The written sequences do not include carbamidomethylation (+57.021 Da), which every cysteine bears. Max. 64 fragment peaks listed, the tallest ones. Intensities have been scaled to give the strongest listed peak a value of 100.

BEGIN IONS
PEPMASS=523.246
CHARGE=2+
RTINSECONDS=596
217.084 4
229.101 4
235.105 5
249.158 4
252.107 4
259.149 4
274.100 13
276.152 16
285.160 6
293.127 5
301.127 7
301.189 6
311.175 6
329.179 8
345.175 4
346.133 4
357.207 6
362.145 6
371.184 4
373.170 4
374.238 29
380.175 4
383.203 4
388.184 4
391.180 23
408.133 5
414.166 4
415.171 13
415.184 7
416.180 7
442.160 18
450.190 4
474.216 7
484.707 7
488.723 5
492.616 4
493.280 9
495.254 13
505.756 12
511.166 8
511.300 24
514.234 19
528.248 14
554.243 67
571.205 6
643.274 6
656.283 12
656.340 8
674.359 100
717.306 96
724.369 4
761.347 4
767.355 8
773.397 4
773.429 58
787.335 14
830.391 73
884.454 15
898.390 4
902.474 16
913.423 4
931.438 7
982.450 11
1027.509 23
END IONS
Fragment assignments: 717.31 (y5), 830.39 (y6), 554.24 (y4), 391.18 (y3), 514.23 (prec-H2O++), 442.16 (int YYD), 276.15 (y2), 329.18 (b3), 931.44 (y7), 301.19 (a3), 311.18 (b3-H2O), 913.42 (y7-H2O), 373.17 (y3-H2O)
Sequences that fit: {"NTLYYDEK": 0.99}
Molecular formula: C47H68N10O17; Theoretical neutral mass: 1044.4764 Da; Matched intensity: 38%; Cleavages seen: 6 of 7; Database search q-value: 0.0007; Observed mass: 1044.477 Da

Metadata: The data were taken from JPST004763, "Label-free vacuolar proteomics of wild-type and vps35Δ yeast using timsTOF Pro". Sample organism: Saccharomyces cerevisiae. Experimental condition: strain: BY4741; material: isolated vacuoles; genotype: vps35 deletion; time: stationary phase. The proteins were cleaved with trypsin. Note that the instrument was timsTOF Pro.